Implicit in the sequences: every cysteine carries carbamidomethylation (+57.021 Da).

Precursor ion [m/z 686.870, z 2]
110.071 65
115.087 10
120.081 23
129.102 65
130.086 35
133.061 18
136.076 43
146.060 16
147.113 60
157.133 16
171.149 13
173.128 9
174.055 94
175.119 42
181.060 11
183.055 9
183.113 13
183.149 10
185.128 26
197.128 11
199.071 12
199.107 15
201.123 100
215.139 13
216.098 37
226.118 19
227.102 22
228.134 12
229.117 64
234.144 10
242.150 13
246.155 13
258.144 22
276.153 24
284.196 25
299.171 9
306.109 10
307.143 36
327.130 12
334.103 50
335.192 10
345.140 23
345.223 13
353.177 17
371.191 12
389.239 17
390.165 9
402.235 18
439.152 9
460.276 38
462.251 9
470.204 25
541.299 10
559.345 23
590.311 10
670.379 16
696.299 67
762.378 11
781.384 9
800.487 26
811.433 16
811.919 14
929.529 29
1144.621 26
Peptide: VESQEIQVALEK [very high, 99%]
Chemical formula: C59H101N15O22; Theoretical neutral mass: 1371.7246 Da; Explained intensity: 40%; Backbone bonds with an ion: 8 of 11; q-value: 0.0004; Stretches of unproven order: V1-E2, S3-Q4, I6-Q7
Interpreted peaks:
129.102,y1-H2O
130.086,y1-NH3
147.113,y1
201.123,a2
229.117,b2
258.144,y2-H2O
276.153,y2
284.196,int VAL
299.171,int QVA
327.130,int ESQ-H2O
345.140,int ESQ
371.191,int QEI
389.239,y3
460.276,y4
559.345,y5
670.379,y6-NH3
800.487,y7
929.529,y8
1144.621,y10

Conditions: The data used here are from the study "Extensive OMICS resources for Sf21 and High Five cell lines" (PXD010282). The study covers Spodoptera frugiperda and Trichoplusia ni. Experimental condition: strain: Sf21; material: cells; extract: tryptic peptides, high pH reversed-phase prefractionated; method: MaxQuant Andromeda peak list, HCD FTMS. The proteins were cleaved with trypsin. Fragment peaks have been charge-reduced to 1+ wherever their charge could be determined.